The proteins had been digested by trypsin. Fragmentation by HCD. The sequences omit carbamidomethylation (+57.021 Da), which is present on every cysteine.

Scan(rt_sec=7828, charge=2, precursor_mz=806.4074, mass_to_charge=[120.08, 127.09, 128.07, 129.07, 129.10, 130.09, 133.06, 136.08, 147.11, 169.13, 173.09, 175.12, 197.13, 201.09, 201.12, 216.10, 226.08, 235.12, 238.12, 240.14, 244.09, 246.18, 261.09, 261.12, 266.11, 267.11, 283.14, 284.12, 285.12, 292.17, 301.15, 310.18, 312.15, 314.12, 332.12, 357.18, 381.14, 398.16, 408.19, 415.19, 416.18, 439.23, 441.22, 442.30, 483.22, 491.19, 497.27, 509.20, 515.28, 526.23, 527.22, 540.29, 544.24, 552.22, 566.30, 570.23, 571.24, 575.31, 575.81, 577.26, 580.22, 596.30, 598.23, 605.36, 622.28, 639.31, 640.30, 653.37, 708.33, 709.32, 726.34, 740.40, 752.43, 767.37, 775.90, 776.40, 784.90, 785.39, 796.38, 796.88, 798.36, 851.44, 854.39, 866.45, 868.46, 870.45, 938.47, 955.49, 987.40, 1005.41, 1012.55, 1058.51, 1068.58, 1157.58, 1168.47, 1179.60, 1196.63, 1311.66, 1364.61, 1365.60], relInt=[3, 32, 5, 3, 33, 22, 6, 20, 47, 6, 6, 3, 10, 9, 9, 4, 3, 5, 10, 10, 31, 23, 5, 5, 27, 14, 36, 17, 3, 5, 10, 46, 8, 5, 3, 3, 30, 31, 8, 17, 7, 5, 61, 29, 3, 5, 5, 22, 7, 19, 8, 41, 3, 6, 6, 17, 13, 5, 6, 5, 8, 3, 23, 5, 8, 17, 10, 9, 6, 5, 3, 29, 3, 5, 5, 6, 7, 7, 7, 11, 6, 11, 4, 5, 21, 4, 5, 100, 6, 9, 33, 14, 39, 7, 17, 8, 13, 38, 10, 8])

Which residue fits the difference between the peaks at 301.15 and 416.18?
gap=115.03; residue=aspartate (D); residue mass=115.03

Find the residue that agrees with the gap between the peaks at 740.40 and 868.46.
The gap comes to 128.06. The residue that fits is glutamine (Q), residue mass 128.06.

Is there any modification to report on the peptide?
Yes, the peptide is modified: carbamylation on the N-terminus.

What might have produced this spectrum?
1) [Carbamyl]-EKDQLSQSIVMYK - 98%

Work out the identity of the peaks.
129.10 -> y1-H2O | 130.09 -> y1-NH3 | 136.08 -> immonium Y | 147.11 -> y1 | 201.12 -> internal LS | 216.10 -> internal SQ | 244.09 -> internal DQ | 283.14 -> b2-H2O | 284.12 -> b2-NH3 | 292.17 -> y2-H2O | 301.15 -> b2 | 310.18 -> y2 | 357.18 -> internal DQL | 398.16 -> b3-H2O | 416.18 -> b3 | 441.22 -> y3 | 526.23 -> b4-H2O | 540.29 -> y4 | 639.31 -> b5-H2O | 653.37 -> y5 | 726.34 -> b6-H2O | 740.40 -> y6 | 851.44 -> y7-NH3 | 854.39 -> b7-H2O | 868.46 -> y7 | 938.47 -> y8-NH3 | 955.49 -> y8 | 1068.58 -> y9 | 1179.60 -> y10-NH3 | 1196.63 -> y10 | 1311.66 -> y11
Further peaks fit a co-eluting peptide: EAMEHPYFYPVVK, charge 2, m/z 805.39; its peaks: 201.09 -> b2 | 246.18 -> y2 | 442.30 -> y4 | 598.23 -> b5 | 605.36 -> y5 | 1005.41 -> b8 | 1012.55 -> y8 | 1168.47 -> b9